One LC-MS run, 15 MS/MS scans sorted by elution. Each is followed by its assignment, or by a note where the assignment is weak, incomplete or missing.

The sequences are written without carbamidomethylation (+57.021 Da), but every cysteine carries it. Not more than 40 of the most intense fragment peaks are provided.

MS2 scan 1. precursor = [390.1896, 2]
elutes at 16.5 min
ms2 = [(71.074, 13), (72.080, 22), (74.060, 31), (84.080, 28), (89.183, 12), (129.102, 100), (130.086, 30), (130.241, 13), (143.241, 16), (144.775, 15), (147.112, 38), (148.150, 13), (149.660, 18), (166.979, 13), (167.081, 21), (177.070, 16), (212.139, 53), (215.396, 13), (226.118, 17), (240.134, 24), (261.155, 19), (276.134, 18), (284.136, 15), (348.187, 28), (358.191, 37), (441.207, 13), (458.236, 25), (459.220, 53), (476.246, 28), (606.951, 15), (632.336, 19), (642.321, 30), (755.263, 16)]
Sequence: M(ox)GVQSNK (confidence 95%)
Labelled peaks: 72.080 (immonium V), 84.080 (immonium K-NH3), 129.102 (y1-H2O), 130.086 (y1-NH3), 147.112 (y1), 177.070 (a2), 240.134 (b3-CH4SO), 261.155 (y2), 276.134 (a3), 348.187 (y3), 358.191 (precursor-CH4SO 2+), 458.236 (y4-H2O), 459.220 (y4-NH3), 476.246 (y4), 632.336 (y6)

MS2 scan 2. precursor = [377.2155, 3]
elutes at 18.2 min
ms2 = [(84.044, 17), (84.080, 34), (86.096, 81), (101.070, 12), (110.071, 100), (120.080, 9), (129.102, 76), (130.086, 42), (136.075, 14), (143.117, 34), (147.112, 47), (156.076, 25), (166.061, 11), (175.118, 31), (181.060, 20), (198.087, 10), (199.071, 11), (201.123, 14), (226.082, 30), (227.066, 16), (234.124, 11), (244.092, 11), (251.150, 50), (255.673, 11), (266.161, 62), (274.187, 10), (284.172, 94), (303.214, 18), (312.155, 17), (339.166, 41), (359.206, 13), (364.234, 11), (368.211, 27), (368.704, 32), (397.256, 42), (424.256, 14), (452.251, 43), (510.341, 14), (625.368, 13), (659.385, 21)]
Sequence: not identified

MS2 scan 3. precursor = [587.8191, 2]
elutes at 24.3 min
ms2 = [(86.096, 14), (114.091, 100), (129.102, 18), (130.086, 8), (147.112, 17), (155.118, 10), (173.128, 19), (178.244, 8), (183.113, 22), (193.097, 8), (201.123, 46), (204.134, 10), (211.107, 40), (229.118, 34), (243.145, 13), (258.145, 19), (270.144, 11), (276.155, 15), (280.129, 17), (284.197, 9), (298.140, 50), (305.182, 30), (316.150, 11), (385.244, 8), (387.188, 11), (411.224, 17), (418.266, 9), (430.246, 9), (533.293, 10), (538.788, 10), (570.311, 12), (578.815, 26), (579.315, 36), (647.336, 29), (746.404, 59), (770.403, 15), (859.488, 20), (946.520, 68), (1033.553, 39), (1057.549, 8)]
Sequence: unknown

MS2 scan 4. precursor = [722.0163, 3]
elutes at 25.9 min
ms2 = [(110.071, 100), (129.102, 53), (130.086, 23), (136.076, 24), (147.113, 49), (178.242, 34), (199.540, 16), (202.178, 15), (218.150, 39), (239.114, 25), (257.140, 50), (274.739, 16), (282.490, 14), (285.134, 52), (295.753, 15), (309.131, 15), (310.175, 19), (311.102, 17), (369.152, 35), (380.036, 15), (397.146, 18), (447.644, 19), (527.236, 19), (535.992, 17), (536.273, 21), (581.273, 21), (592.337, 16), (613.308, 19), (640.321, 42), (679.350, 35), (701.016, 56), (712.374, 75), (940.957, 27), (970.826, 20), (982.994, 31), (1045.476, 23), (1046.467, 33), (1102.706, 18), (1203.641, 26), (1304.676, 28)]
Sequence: HFNQISTCGPKPM(ox)M(ox)VSVAK (confidence 90%)
Labelled peaks: 110.071 (immonium H), 129.102 (y1-H2O), 130.086 (y1-NH3), 147.113 (y1), 218.150 (y2), 257.140 (a2), 285.134 (b2), 527.236 (b4), 640.321 (b5)

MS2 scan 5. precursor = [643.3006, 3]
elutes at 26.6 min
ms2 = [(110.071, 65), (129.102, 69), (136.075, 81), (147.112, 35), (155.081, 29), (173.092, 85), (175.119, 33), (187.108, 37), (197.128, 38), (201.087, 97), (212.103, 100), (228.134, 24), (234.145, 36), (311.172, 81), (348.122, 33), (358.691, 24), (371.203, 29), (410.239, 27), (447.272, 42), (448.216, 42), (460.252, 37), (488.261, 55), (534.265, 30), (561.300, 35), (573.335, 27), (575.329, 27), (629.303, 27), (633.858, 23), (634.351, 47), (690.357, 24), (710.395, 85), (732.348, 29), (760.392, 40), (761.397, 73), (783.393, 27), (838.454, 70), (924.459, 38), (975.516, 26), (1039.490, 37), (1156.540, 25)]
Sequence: unassigned

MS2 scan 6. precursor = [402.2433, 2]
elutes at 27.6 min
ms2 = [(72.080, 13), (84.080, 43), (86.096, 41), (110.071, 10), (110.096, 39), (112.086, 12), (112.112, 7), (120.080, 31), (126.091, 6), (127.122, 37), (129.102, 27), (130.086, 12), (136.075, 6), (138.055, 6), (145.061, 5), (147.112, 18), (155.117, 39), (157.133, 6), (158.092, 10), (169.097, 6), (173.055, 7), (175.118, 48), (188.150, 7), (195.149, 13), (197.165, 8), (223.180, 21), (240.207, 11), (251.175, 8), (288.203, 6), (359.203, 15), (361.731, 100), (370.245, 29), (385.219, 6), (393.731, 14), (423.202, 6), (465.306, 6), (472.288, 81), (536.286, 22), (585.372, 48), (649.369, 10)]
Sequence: unidentified

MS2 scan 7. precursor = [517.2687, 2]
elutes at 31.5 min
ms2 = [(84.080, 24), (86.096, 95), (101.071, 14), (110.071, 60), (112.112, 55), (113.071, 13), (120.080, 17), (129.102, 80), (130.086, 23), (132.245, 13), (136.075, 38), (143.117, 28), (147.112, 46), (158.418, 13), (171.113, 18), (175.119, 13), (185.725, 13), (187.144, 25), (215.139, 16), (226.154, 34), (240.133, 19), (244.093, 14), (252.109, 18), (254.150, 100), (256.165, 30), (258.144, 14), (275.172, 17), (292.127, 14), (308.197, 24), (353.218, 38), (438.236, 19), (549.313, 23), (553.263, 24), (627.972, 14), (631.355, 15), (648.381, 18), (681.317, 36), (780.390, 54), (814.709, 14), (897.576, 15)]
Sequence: unassigned

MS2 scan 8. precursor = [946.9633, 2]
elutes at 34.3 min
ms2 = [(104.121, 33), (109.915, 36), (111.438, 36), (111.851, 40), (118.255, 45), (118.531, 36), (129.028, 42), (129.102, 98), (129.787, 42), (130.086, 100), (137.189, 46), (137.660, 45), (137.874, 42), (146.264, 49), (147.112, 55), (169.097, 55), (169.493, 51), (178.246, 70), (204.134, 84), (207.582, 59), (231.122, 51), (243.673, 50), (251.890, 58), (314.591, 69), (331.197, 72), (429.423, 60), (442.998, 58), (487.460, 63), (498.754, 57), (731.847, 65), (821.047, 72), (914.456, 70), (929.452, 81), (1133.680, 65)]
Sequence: unknown

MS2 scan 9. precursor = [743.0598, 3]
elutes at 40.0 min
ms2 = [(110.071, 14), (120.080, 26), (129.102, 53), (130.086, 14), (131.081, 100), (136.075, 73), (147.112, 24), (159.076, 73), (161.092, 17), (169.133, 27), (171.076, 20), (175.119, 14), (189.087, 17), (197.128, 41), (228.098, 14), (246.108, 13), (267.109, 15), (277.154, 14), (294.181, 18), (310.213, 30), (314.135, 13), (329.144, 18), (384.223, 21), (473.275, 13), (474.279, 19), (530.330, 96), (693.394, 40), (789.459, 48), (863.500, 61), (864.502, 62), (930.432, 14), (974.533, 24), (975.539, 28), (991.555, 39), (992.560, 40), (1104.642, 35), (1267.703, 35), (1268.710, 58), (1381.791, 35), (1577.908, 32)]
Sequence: none found
Several fragments fit a peptide of similar m/z: SASTSSEPVLYIQGIYPTGKK/3 at m/z 742.73, with 147.112 (y1), 159.076 (b2), 246.108 (b3), 530.330 (y5), 693.394 (y6), 863.500 (y8), 991.555 (y9), 1104.642 (y10), 1267.703 (y11)

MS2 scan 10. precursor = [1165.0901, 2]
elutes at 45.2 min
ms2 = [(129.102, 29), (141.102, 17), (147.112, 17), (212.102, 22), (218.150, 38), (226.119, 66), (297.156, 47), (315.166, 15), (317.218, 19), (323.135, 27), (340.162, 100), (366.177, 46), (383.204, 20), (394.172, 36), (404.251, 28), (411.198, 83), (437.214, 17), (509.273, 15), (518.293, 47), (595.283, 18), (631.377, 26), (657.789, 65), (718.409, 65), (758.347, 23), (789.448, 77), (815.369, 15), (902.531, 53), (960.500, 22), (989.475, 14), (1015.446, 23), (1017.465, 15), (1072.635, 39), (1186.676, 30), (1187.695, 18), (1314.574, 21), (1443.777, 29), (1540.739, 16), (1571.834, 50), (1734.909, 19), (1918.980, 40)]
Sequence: no reliable match

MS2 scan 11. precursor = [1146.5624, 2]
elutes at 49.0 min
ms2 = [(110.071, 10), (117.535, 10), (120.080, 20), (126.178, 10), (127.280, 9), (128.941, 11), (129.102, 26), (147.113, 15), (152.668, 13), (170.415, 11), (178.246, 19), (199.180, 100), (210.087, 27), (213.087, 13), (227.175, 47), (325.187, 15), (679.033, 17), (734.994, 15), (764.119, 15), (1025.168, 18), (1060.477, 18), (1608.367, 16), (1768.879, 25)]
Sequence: unknown

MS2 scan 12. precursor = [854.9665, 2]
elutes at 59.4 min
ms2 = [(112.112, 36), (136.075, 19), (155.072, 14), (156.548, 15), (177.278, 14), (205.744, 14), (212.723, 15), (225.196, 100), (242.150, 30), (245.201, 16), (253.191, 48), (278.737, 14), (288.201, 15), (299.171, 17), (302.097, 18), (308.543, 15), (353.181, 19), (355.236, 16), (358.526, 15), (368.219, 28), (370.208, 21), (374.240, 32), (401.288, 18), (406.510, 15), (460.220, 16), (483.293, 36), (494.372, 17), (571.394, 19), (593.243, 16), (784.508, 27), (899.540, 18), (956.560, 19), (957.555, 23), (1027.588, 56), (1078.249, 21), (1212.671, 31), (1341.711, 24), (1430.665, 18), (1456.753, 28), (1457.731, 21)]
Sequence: no confident match

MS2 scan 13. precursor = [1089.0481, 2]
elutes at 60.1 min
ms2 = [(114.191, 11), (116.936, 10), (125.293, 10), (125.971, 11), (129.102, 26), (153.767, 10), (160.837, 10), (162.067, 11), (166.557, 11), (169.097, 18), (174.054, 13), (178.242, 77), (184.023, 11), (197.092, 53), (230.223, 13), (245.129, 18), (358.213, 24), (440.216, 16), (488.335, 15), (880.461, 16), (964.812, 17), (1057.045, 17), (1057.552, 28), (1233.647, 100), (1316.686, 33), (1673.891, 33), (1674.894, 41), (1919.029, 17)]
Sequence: no reliable match

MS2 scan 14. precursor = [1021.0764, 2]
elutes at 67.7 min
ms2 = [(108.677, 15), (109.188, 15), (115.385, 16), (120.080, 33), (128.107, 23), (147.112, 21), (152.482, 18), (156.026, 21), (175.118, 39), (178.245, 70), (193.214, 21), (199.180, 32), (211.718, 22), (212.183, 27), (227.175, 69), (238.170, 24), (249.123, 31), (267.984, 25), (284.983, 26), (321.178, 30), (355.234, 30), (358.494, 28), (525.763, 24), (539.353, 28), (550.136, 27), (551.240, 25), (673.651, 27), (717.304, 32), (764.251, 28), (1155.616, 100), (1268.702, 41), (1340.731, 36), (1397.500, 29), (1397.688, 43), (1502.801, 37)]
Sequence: IIIAGAYAIGTYLAQFLSR (confidence 90%)
Labelled peaks: 120.080 (immonium F), 175.118 (y1), 199.180 (a2), 227.175 (b2), 355.234 (IIAG internal), 539.353 (b6), 1155.616 (y10), 1268.702 (y11), 1502.801 (y13)

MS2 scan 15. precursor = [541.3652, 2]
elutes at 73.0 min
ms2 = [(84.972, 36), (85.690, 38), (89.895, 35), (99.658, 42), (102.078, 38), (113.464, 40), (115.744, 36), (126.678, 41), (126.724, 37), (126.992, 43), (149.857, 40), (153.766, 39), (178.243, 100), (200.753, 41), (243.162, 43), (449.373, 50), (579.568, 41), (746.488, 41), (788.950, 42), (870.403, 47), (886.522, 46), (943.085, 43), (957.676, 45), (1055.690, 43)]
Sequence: none found

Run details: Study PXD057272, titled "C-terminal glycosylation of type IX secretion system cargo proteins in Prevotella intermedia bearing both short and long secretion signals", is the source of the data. organism=Prevotella intermedia ATCC 25611 = DSM 20706. Sample conditions: strain: ATCC 25611; medium: brain-heart infusion and tryptic soy broth with hemin, vitamin K and cysteine; time: 24 h growth. Cleaved with trypsin. The mass spectrometer used for acquisition was Orbitrap Fusion Lumos.